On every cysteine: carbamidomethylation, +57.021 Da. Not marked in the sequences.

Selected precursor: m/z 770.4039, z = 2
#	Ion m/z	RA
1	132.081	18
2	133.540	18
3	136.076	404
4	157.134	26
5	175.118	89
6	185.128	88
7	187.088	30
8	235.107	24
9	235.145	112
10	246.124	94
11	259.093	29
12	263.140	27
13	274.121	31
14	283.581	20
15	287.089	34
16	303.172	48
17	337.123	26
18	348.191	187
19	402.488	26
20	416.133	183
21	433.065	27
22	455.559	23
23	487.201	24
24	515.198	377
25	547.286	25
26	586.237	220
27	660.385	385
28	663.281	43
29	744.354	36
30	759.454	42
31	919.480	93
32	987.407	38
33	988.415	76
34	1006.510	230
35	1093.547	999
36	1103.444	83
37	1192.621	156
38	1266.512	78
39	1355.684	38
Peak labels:
ion	m/z
y1 +R	175.118
y2 +Q	303.172
y5 +PFL	660.385
y6 +V	759.454
y7 +C	919.480
y8 +S	1006.510
y9 +S	1093.547
y9++	547.286
y10 +V	1192.621
y11 +Y	1355.684
b2 +LA	185.128
b3 +Y	348.191
a2	157.134
AY internal	235.107
YV-CO internal	235.145
YV internal	263.140
Y immonium	136.076
Best hit: LAYVSSCVPFLQR (prob. 99%)
Chemical formula: C70H110N18O19S
Error: +1.1 ppm
Intensity explained: 66%
Measured neutral mass: 1538.793 Da
Order not fixed by the main ion series: L1-A2, P9-L11

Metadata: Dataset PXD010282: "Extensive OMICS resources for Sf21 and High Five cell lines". Species in the dataset: Spodoptera frugiperda and Trichoplusia ni. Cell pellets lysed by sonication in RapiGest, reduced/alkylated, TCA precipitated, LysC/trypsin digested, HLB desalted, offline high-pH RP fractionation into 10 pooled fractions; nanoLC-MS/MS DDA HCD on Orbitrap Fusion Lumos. Conditions of this sample: strain: High Five; material: cells; extract: tryptic peptides, high pH reversed-phase prefractionated; method: MaxQuant Andromeda peak list, HCD FTMS. The proteins underwent trypsin digestion. Fragment peaks have been charge-reduced to 1+ wherever their charge could be determined.